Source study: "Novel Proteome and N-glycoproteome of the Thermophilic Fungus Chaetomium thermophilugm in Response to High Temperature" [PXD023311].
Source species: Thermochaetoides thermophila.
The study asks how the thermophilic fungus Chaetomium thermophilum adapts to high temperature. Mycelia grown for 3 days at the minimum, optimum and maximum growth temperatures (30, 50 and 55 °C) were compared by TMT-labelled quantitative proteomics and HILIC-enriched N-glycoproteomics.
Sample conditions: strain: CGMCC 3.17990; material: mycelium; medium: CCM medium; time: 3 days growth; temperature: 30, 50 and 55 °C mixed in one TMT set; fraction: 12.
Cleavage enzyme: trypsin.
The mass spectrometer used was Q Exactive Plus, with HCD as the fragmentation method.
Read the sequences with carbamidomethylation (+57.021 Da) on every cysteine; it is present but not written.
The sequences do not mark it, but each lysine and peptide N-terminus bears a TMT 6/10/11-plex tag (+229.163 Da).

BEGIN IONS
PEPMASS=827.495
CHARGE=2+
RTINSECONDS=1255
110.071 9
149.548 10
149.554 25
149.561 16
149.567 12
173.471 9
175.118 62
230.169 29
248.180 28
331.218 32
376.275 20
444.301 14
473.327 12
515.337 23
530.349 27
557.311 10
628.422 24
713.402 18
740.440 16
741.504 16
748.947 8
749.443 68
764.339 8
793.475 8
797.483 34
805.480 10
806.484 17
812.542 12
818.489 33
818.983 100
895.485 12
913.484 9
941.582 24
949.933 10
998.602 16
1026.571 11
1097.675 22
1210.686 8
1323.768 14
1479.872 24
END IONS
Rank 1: TIAIIAEGVPERR 0.99
Mods: only the fixed ones
Elemental formula: C70[13C]4H129N20[15N]O21
Cleavages seen: 11 of 12
Protein match: ATP citrate synthase (CTHT_0015950, G0S246)
Location: 138-150
Taxon: Chaetomium thermophilum
Order not shown by the fragments: P10-E11
Peaks accounted for: 175.118 is y1; 230.169 is cleaved tag; 331.218 is b1; 444.301 is b2; 515.337 is b3; 557.311 is y4; 628.422 is b4; 713.402 is y6; 740.440 is b12^2; 741.504 is b5; 812.542 is b6; 818.489 is prec-H2O^2; 818.983 is prec-NH3^2; 913.484 is y8; 941.582 is b7; 998.602 is b8; 1026.571 is y9; 1097.675 is b9; 1210.686 is y11; 1323.768 is b11; 1479.872 is b12